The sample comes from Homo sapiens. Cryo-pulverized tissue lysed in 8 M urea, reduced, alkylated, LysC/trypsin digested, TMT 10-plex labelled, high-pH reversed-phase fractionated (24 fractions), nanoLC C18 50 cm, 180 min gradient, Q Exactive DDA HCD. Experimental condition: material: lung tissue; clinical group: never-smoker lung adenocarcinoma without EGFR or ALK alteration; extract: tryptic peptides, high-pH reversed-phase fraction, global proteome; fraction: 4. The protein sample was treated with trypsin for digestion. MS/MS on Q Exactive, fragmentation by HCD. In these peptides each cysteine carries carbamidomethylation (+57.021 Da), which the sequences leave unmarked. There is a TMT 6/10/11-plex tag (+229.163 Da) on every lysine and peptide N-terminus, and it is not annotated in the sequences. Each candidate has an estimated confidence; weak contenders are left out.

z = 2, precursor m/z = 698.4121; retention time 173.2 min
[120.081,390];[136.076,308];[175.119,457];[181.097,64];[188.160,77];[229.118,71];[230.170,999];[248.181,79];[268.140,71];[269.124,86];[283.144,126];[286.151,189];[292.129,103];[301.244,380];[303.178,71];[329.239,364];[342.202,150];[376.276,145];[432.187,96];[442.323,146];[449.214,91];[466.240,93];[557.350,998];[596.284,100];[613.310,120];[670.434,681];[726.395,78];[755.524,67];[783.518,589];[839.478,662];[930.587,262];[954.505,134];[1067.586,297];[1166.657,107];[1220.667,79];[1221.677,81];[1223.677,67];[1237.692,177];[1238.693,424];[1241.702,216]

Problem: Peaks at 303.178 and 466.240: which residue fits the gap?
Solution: The interval measures 163.062 and matches tyrosine (Y), residue mass 163.063.

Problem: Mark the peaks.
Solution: intact tag 230.170, b3 557.350, b4 670.434, y6 839.478, b5 783.518, y1 175.119, imm(F) 120.081, a1 301.244, b1 329.239, imm(Y) 136.076, y8 1067.586, b6 930.587, y2-NH3 286.151, int. LDL 342.202, b2 442.323, y7 954.505, y4 613.310, int. YQ 292.129, y4-NH3 596.284, y3 466.240, y3-NH3 449.214, y5 726.395, int. LD 229.118, y2 303.178, a5 755.524

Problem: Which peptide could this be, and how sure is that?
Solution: VLDLIFYQR
Conf.: confident, 99%

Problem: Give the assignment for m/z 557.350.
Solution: What appears at m/z 557.350 is b3, namely the first 3 residues (VLD), charge 1+.

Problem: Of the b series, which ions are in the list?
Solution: b1, b2, b3, b4, b5 and b6.

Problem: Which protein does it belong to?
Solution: Rho guanine nucleotide exchange factor 11 (ARHGEF11, O15085), residues 755 to 763.

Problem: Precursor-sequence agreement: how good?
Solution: The mass error is -2.0 ppm, as the calculated m/z is 698.4135.